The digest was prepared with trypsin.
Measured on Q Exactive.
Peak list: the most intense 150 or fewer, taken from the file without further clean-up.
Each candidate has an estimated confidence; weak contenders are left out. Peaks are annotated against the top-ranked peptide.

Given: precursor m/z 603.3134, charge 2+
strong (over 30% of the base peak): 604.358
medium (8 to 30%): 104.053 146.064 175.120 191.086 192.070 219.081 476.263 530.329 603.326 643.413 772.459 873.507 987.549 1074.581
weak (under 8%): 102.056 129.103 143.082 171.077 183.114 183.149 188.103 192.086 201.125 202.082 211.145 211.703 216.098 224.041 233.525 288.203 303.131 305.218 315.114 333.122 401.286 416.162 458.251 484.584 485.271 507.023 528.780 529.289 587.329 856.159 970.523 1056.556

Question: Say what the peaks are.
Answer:
  175.12 y1
  288.20 y2
  401.29 y3
  530.33 y4
  643.41 y5
  772.46 y6
  873.51 y7
  987.55 y8
  1074.58 y9
  219.08 b2
  333.12 b3
  970.52 y8-NH3
  485.27 y8-H2O^2+
  315.11 b3-H2O
  416.16 b4-H2O
  191.09 a2
  188.10 internal-NT-CO
  202.08 internal-SN
  216.10 internal-NT
  303.13 internal-SNT
  102.06 immonium E
  104.05 immonium M

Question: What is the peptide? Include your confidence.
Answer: MSNTELELLR
Confidence: almost certain, 99%
Runners-up: none

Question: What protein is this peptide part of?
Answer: Protein AroA(G) (aroA, P39912), residues 1 to 10.

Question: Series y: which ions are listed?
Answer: y1, y2, y3, y4, y5, y6, y7, y8 and y9.